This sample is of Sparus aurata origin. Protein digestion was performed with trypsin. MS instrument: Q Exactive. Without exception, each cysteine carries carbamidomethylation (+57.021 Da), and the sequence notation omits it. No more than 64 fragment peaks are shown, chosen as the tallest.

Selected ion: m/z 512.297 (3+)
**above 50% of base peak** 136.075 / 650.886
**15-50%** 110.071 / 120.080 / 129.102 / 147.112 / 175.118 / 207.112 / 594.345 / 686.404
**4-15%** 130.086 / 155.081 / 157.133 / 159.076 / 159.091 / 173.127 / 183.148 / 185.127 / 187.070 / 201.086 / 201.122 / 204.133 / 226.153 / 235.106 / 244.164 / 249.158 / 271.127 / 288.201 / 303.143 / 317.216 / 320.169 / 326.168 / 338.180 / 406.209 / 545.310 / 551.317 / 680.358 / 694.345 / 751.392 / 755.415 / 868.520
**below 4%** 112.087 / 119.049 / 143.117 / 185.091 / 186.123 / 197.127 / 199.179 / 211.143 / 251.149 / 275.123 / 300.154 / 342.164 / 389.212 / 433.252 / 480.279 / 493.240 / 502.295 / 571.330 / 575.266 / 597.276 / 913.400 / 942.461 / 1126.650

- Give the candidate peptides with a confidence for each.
  YAIYRPGVLLVDR 99%

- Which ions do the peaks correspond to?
  m/z 136.075: imm Y
m/z 650.886: y11(2+)
m/z 686.404: y12(2+)
m/z 207.112: a2
m/z 175.118: y1
m/z 594.345: y10(2+)
m/z 235.106: b2
m/z 868.520: y8
m/z 157.133: internal-AI-CO
m/z 155.081: internal-PG
m/z 320.169: internal-YR
m/z 185.127: internal-AI
m/z 493.240: b4-H2O
m/z 389.212: y3
m/z 502.295: y4
m/z 433.252: internal-IYR
m/z 112.087: imm R-NH3

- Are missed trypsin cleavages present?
  Zero missed sites.

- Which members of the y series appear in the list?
  y1, y3, y4, y8, y10, y11 and y12.

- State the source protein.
  Protein HTATIP2 (HTATIP2, A0A671VLP6), residues 202 to 214.